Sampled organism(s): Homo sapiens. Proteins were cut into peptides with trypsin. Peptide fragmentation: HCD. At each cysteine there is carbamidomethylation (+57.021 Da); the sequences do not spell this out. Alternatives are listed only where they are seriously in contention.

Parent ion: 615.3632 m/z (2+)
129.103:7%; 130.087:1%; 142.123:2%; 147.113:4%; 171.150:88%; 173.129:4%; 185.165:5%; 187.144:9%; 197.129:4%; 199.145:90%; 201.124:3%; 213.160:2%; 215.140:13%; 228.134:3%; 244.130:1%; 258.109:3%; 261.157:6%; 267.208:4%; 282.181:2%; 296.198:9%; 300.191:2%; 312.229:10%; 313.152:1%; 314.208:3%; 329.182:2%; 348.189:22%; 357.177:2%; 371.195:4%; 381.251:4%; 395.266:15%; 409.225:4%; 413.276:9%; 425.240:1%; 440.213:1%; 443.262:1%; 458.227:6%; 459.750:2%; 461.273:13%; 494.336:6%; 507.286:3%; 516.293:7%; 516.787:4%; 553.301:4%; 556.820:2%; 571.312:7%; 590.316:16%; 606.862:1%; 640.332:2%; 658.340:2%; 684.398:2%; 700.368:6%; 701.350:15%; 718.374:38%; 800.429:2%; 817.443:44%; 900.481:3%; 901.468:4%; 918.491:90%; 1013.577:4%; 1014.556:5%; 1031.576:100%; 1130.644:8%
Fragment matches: 147.113 y1 +K, 261.157 y2 +N, 348.189 y3 +S, 461.273 y4 +L, 590.316 y5 +Q[Deamidated], 718.374 y6 +Q, 817.443 y7 +V, 409.225 y7^2, 918.491 y8 +T, 459.750 y8^2, 1031.576 y9 +I, 516.293 y9^2, 1130.644 y10 +V, 199.145 b2 +VV, 312.229 b3 +I, 413.276 b4 +T, 129.103 y1-H2O, 130.087 y1-NH3, 244.130 y2-NH3, 443.262 y4-H2O, 700.368 y6-H2O, 701.350 y6-NH3, 900.481 y8-H2O, 901.468 y8-NH3, 1014.556 y9-NH3, 507.286 y9-H2O^2, 556.820 y10-H2O^2, 395.266 b4-H2O, 494.336 b5-H2O, 171.150 a2, 173.129 TV-CO internal, 185.165 VI-CO internal, 187.144 IT-CO internal, 197.129 IT-H2O internal, 201.124 TV internal, 213.160 VI internal, 215.140 IT internal, 228.134 VQ internal, 258.109 QQ[Deamidated] internal, 296.198 VIT-H2O internal, 314.208 VIT internal, 329.182 TVQ internal, 357.177 VQQ[Deamidated] internal, 371.195 QQ[Deamidated]L internal, 458.227 TVQQ[Deamidated] internal
First choice: VVITVQQ[Deamidated]LSNK
Assignment confidence: high
Modified residues: deamidation on Q7
Molecular formula: C54H96N14O18
Source protein: Rab GTPase-activating protein 1-like (RABGAP1L, Q5R372)
Residues: 313-323
Protein's organism: Homo sapiens
Neutral mass: 1228.712 Da
Residues the ladder does not order: none